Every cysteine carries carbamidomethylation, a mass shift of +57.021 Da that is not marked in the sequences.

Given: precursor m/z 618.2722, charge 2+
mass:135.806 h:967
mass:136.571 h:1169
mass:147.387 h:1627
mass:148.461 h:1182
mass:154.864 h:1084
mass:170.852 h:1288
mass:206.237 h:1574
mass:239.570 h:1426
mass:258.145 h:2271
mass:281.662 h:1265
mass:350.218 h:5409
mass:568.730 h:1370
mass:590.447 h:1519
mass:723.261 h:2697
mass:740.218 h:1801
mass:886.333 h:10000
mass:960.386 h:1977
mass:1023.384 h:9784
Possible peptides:
#1 VLHYGDCDEK [near certain, 99%]
Molecular formula: C52H78N14O19S
Mass error: +0.8 ppm
Explained intensity: 66%
Backbone bonds with an ion: 4 of 9
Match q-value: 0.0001
Order taken from the database: V1-L2, G5-D8, E9-K10
Peaks accounted for: [(258.145, "y_2-H2O"), (350.218, "b_3"), (723.261, "y_6"), (886.333, "y_7"), (960.386, "b_8"), (1023.384, "y_8")]

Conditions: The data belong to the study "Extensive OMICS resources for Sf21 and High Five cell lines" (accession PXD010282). Organisms in this study: Spodoptera frugiperda and Trichoplusia ni. Peptides were generated by digestion with trypsin. Fragment m/z values are singly charged equivalents where a charge could be assigned, and as recorded otherwise.